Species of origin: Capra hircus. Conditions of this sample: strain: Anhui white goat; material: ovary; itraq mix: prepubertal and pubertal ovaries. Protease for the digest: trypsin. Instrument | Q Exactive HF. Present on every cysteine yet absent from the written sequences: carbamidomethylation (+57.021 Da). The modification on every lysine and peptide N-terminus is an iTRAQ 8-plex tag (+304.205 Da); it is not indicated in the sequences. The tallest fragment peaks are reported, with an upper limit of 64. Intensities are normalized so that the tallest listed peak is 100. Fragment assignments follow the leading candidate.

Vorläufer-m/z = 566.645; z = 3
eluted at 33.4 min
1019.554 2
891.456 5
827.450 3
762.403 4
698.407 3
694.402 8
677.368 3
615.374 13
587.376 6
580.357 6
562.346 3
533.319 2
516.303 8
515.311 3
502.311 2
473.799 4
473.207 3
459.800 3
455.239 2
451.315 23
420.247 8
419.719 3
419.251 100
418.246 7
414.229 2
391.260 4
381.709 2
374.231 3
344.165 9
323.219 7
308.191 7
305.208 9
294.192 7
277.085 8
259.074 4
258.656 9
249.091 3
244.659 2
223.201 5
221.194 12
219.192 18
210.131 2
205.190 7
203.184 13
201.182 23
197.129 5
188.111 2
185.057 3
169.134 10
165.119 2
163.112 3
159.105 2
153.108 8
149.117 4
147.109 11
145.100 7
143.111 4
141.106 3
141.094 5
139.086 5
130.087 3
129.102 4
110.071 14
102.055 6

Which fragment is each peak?
451.32 y1, 580.36 y2, 694.40 y3, 419.25 b1, 516.30 b2, 615.37 b3, 762.40 b4, 891.46 b5, 562.35 y2-18, 677.37 y3-17, 1019.55 y6-64, 698.41 b4-64, 827.45 b5-64, 391.26 a1, 587.38 a3, 102.06 Imm-E, 305.21 tag ion

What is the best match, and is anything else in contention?
1. NPVM(ox)ELNEK: 99%

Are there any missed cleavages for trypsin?
No, none.